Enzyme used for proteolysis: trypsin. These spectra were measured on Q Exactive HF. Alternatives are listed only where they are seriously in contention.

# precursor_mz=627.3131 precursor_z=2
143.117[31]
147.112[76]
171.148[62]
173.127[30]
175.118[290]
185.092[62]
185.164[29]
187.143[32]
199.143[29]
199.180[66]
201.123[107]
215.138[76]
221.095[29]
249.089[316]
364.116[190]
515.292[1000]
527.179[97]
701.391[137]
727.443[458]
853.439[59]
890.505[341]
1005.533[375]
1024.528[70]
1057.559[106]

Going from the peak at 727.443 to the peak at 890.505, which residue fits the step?
Spacing 163.062 -> tyrosine (Y), residue mass 163.063.

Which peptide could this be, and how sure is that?
M(ox)TDYVLPSGVR (95%)

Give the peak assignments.
175.118 -> y1; 515.292 -> y5; 727.443 -> y7; 890.505 -> y8; 1005.533 -> y9; 249.089 -> b2; 364.116 -> b3; 527.179 -> b4; 185.092 -> b2-CH4SO; 221.095 -> a2